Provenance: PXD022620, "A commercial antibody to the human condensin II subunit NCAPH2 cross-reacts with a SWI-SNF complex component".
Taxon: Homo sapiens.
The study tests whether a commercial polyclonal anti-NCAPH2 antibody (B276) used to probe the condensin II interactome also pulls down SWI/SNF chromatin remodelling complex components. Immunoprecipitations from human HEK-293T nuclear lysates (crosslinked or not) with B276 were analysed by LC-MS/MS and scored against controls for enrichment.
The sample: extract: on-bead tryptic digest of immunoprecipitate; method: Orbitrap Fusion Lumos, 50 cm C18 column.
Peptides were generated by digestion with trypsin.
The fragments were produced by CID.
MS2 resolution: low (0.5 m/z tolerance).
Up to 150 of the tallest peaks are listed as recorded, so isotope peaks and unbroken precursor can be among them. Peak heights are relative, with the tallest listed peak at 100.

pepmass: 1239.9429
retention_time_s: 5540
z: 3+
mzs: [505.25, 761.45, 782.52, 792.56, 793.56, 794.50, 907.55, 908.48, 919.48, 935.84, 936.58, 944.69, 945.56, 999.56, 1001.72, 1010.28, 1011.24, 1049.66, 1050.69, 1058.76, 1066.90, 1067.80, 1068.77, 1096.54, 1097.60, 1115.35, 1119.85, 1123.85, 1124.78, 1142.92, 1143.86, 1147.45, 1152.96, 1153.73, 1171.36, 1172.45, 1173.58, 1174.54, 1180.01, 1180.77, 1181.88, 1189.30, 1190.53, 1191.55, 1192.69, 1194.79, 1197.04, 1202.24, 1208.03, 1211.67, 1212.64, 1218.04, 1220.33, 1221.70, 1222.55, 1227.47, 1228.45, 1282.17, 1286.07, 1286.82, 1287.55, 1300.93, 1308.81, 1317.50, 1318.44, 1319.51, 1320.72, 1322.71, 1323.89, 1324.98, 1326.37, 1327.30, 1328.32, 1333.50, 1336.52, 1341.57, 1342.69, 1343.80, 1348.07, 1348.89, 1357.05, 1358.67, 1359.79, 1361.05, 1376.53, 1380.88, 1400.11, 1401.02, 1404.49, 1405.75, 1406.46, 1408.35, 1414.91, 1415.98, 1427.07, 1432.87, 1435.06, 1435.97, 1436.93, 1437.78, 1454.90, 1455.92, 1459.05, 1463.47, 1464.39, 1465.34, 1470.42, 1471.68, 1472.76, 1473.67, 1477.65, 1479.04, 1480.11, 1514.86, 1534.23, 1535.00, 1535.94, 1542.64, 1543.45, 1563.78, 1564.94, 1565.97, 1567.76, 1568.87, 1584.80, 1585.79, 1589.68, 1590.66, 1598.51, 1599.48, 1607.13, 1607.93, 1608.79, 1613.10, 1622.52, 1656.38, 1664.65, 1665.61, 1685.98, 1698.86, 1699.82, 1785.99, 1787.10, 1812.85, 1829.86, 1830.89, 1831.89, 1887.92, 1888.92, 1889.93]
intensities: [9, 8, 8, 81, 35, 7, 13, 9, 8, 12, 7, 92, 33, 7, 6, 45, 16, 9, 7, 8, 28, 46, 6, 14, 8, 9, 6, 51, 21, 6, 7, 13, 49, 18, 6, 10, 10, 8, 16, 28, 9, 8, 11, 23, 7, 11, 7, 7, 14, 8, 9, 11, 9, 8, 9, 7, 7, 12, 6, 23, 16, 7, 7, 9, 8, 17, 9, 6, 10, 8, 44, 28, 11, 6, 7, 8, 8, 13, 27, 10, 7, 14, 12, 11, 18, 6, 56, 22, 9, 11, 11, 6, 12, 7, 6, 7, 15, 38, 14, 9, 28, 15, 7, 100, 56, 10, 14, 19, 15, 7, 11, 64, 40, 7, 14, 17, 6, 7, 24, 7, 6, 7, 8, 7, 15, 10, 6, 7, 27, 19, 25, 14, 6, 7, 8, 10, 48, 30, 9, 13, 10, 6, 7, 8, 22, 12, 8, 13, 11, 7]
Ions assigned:
792.56,y7
907.55,y8 +N[Deamidated]
1191.55,y10 +QR
1563.78,y13 +NEE
782.52,y13^2
1887.92,y16 +PNL
944.69,y16^2
1010.28,y17^2 +M
1123.85,y19^2 +LN
1180.01,y20^2 +I
1326.37,y22^2 +YE
1400.11,y23^2 +F
1479.04,y25^2 +SA
1607.13,y27^2 +QQ
1664.65,y28^2 +D
1152.96,y29^3 +K
505.25,b4
761.45,b6 +QQ
919.48,b8 +SA
1358.67,b11 +FYE
1471.68,b12 +I
1584.80,b13 +L
1698.86,b14 +N
1829.86,b15 +M
1405.75,b23^2
1463.47,b24^2 +N[Deamidated]
1685.98,b28^2
1341.57,b11-17
1567.76,b13-17
793.56,y7 M+1
908.48,y8 M+1
1192.69,y10 M+1
1342.69,b11-17 M+1
1359.79,b11 M+1
1472.76,b12 M+1
1564.94,y13 M+1
1568.87,b13-17 M+1
1585.79,b13 M+1
1699.82,b14 M+1
1830.89,b15 M+1
1888.92,y16 M+1
What it could be:
* FNKDQQSAFYEILNMPNLNEEQRN[Deamidated]GFIQSLK isolated at M+1 (85%)
* another sequence or form (15%)
Modified residues: deamidation on N24 | Chemical formula: C164H250N44O53S | Monoisotopic mass: 3715.7941 Da | Matched intensity: 43% | Bonds covered: 16 of 30